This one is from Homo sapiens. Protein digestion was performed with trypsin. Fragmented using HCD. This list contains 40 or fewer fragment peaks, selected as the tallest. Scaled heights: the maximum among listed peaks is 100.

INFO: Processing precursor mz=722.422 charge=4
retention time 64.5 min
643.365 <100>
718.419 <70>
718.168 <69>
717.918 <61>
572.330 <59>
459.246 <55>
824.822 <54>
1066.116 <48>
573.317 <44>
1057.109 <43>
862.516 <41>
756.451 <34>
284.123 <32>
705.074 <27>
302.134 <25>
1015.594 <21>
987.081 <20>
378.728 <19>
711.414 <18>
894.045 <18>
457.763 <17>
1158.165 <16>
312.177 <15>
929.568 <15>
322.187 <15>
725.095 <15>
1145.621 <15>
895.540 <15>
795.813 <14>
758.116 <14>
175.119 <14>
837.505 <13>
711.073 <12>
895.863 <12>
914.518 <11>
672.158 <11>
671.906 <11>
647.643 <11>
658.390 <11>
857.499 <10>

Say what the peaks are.
y5 643.365, precursor-NH3++++ isotope 718.419, precursor-NH3++++ 718.168, precursor-H2O++++ 717.918, y4 572.330, y3 459.246, y23+++ 824.822, b21++ 1066.116, b21-H2O++ 1057.109, y24+++ 862.516, y6 756.451, b3-H2O 284.123, b3 302.134, b20++ 1015.594, b19++ 987.081, y6++ 378.728, b21+++ isotope 711.414, b17++ 894.045, y8++ 457.763, b23++ 1158.165, y2 312.177, b18++ 929.568, y5++ 322.187, y20+++ 725.095, y25+++ 895.540, y22+++ 795.813, y21+++ 758.116, y1 175.119, b16++ 837.505, b21+++ 711.073, y8 914.518, y25++++ isotope 672.158, y25++++ 671.906, b19+++ 658.390, y7 857.499

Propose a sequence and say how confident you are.
DSVLSLVHVKGRVLVALADGTLAIFHR
Certainty: 99%
Alternative assignments: none close